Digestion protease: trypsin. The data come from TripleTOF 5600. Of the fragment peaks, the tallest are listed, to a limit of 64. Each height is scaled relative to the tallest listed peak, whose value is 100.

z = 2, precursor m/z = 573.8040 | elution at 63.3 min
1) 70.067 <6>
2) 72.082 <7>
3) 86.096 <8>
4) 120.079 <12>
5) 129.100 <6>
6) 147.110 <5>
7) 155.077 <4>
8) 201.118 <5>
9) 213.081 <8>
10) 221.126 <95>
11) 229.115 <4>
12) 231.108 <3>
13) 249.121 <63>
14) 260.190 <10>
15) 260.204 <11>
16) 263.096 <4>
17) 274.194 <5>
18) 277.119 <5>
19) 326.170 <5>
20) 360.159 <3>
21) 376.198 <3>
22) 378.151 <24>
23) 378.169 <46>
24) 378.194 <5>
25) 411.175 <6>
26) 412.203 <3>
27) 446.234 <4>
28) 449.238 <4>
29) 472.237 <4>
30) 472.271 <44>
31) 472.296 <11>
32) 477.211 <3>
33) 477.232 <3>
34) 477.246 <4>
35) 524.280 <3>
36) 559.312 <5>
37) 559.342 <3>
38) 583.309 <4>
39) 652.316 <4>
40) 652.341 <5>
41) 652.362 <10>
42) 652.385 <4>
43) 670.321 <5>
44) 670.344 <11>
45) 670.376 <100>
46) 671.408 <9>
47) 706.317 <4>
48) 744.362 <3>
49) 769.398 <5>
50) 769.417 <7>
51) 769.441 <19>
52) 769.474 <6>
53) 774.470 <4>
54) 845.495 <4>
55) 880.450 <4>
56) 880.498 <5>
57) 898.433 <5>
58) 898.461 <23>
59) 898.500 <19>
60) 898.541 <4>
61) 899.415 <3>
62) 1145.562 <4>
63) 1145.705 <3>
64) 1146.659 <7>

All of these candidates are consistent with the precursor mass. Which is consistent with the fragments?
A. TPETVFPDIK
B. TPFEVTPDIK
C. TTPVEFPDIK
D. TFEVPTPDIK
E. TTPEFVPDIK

(D)

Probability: 99%
Assignments:
70.067,imm P
72.082,imm V
86.096,imm L/I
120.079,imm F
129.100,y1-H2O
147.110,y1
201.118,internal EV-CO
221.126,a2
229.115,internal EV
231.108,b2-H2O
249.121,b2
260.204,y2
277.119,internal FE
326.170,internal EVP
360.159,b3-H2O
378.169,b3
449.238,a4
472.271,y4
477.232,b4
652.362,y6-H2O
670.376,y6
769.441,y7
880.498,y8-H2O
898.500,y8